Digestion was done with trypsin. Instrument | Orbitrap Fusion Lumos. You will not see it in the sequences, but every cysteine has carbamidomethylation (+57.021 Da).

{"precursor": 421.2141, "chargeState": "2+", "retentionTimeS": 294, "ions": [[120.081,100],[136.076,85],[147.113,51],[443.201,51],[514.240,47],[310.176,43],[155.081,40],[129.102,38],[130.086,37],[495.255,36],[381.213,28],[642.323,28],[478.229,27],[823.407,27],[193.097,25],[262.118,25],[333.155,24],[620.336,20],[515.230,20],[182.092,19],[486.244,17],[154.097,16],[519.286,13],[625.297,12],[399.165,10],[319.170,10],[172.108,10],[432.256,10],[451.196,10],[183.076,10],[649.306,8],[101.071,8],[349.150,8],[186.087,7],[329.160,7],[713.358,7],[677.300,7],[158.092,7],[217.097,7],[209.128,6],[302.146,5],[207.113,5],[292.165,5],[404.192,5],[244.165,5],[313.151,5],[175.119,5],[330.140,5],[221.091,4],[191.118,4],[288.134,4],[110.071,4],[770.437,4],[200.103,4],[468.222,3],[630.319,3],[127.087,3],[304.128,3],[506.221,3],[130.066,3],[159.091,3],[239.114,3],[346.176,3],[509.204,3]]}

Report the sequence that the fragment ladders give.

The precursor, m/z 421.2141 with charge state 2+, has neutral mass 840.414 Da.

From a start of water plus a proton (19.018), the y ions read from the C-terminal end:
y1 147.113: +128.095 = K
y2 310.176: +163.063 = Y
y3 381.213: +71.037 = A
y4 495.255: +114.042 = N
y5 642.323: +147.068 = F
y6 713.358: +71.035 = A
Going from the last y ion to the whole peptide (MH+): 128.06 = Q

This spectrum was matched to QAFNAYK, which has a computed mass of 840.413 Da.

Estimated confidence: 99%
Ion assignments: y1 = 147.11, y2 = 310.18, y3 = 381.21, y4 = 495.26, y5 = 642.32, y6 = 713.36, b2 = 200.10, y1-H2O = 129.10, y1-NH3 = 130.09, y2-H2O = 292.17, y4-NH3 = 478.23, y5-NH3 = 625.30, y5-NH3 2+ = 313.15, b2-H2O = 182.09, b2-NH3 = 183.08, b3-H2O = 329.16, b3-NH3 = 330.14, b4-H2O = 443.20, b5-H2O = 514.24, b6-H2O = 677.30, a1 = 101.07, a2 = 172.11, internal NA-CO = 158.09, internal NA = 186.09, internal FN = 262.12, internal AFN = 333.16, internal NAY = 349.15, internal AFNA = 404.19, Imm-F = 120.08, Imm-Y = 136.08
Likely co-fragmented peptide: GYTSLGSR, charge 2, m/z 420.71; its peaks: y1 = 175.12, b2 = 221.09, y3 = 319.17, y4 = 432.26, y5 = 519.29, y6 = 620.34